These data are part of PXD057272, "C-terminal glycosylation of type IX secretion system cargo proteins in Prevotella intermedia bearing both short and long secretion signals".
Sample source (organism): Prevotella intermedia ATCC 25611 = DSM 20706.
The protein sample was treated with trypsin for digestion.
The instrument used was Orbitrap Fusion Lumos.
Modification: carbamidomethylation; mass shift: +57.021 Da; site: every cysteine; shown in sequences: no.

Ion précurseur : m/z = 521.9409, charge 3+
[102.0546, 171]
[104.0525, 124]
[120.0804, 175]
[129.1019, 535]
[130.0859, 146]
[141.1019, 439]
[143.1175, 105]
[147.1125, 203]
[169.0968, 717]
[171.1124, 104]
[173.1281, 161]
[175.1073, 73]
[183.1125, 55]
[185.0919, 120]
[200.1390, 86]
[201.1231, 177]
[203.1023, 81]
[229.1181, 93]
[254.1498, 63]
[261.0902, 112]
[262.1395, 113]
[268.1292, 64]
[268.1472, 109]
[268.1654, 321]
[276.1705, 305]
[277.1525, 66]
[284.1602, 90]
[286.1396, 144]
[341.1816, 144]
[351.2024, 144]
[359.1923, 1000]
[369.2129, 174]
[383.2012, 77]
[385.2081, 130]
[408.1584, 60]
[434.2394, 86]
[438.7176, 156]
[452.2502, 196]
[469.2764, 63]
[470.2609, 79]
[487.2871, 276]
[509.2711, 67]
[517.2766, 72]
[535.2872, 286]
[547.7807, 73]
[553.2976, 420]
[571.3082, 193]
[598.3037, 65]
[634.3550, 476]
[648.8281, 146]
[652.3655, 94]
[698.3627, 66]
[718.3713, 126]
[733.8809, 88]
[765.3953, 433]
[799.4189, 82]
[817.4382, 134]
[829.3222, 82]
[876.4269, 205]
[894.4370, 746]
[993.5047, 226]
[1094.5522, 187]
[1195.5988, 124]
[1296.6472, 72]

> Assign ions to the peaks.
y1 147.1125
y2 262.1395
y3 359.1923
y4 487.2871
y5 634.3550
y6 765.3953
y6²⁺ 383.2012
y7 894.4370
y8 993.5047
y9 1094.5522
y9²⁺ 547.7807
y10 1195.5988
y10²⁺ 598.3037
y11 1296.6472
y11²⁺ 648.8281
y12²⁺ 698.3627
y13²⁺ 733.8809
b2 169.0968
b3 268.1654
b4 369.2129
b5 470.2609
b6 571.3082
b8 799.4189
y1-H2O 129.1019
y1-NH3 130.0859
y3-H2O 341.1816
y4-H2O 469.2764
y7-H2O 876.4269
y7-H2O²⁺ 438.7176
b4-H2O 351.2024
b5-H2O 452.2502
b6-H2O 553.2976
b7-H2O 652.3655
a2 141.1019
int(AV-CO) 143.1175
int(AV) 171.1124
int(VT-CO) 173.1281
int(TT-CO) 175.1073
int(VT-H2O) 183.1125
int(TT-H2O) 185.0919
int(VT) 201.1231
int(TT) 203.1023
int(VE) 229.1181
int(EM) 261.0902
int(FK) 276.1705
int(EMF) 408.1584
immonium E 102.0546
immonium M 104.0525
immonium F 120.0804

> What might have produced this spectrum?
1) PAVTTTVEMFKPDK (confidence 0.99)

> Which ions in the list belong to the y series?
y1, y2, y3, y4, y5, y6, y7, y8, y9, y10, y11, y12 and y13.

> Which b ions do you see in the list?
b2, b3, b4, b5, b6 and b8.